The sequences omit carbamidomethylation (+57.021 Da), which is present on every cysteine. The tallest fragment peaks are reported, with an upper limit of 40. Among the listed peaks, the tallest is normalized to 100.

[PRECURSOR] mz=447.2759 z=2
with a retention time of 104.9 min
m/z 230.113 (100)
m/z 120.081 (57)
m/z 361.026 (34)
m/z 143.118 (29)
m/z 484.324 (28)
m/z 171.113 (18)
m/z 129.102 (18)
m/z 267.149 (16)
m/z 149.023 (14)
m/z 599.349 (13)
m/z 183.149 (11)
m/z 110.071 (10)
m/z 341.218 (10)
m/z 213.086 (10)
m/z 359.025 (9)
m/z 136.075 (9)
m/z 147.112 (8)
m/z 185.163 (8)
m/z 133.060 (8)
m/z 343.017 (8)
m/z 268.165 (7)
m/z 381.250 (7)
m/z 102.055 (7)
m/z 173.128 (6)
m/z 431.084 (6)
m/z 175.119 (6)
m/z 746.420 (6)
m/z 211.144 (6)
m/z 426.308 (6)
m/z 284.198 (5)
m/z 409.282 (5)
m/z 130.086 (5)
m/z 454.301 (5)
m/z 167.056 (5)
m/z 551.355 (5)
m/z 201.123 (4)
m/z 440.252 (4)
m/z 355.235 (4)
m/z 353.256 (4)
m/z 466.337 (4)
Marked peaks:
- y1, 133.060
- y2, 230.113
- y4, 440.252
- b2, 171.113
- b3, 284.198
- b4, 341.218
- b5, 454.301
- b6, 551.355
- y2-NH3, 213.086
- a2, 143.118
- a5, 426.308
- int. GLP, 268.165
- int. LGLP, 381.250
What it could be:
1. AVLGLPIPN, 0.99
Modified residues: none; Molecular formula: C42H72N10O11; Theoretical neutral mass: 892.5382 Da; Bond coverage: 7 of 8; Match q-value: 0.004

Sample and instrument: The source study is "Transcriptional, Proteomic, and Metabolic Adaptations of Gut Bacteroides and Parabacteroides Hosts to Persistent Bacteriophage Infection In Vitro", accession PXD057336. Protease for the digest: trypsin. How were the spectra acquired? On Orbitrap Exploris 480, using HCD.